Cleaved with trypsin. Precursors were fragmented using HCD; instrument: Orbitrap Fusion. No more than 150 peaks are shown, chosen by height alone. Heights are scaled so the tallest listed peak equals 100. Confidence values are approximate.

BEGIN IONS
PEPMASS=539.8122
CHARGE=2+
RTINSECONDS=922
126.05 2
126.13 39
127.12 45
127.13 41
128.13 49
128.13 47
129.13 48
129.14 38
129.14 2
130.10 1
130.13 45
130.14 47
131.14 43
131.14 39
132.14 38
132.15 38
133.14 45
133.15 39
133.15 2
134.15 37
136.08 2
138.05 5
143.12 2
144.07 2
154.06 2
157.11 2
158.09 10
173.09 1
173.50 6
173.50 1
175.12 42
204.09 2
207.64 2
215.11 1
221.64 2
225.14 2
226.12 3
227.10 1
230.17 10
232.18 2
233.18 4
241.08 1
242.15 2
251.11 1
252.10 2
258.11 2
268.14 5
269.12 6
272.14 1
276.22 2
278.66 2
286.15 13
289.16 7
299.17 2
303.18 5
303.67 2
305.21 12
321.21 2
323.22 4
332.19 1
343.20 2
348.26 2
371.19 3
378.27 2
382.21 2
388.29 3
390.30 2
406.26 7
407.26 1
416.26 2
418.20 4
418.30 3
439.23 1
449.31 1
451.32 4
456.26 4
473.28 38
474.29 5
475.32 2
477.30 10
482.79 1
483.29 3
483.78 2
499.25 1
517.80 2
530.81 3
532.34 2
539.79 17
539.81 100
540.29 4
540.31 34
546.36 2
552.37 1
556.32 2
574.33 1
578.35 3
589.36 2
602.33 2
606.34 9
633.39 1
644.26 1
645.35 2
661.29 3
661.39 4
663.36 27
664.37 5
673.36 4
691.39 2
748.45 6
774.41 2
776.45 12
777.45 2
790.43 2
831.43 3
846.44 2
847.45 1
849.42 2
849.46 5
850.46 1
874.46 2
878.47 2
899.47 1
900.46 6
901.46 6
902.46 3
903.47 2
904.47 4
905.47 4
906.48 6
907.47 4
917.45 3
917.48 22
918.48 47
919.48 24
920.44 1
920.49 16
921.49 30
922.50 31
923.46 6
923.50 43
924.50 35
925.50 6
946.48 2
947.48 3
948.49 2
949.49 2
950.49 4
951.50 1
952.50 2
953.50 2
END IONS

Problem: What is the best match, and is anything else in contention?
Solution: [TMTpro]-TAEGLQR (confidence 99%)

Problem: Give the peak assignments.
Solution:
reporter 126.13
reporter 127.12
reporter 127.13
reporter 128.13
reporter 128.13
reporter 129.13
reporter 129.14
reporter 129.14
reporter 130.13
reporter 130.14
reporter 131.14
reporter 131.14
reporter 132.14
reporter 132.15
reporter 133.14
reporter 133.15
reporter 133.15
reporter 134.15
y1-H2O 157.11
y1-NH3 158.09
y1 175.12
internal AEG 258.11
y2-NH3 286.15
internal GLQ 299.17
y2 303.18
intact tag 305.21
internal AEGL 371.19
a1 378.27
b1 406.26
b1 iso1 407.26
y3 416.26
a2 449.31
y4-NH3 456.26
y4 473.28
y4 iso1 474.29
b2 477.30
parent-H2O++ 530.81
parent++ 539.81
parent++ iso1 540.31
a3 578.35
y5 602.33
b3 606.34
b4-H2O 645.35
b4 663.36
b4 iso1 664.37
y6 673.36
a5 748.45
b5 776.45
b5 iso1 777.45

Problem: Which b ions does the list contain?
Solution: b1, b2, b3, b4 and b5.

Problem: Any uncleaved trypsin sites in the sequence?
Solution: None present.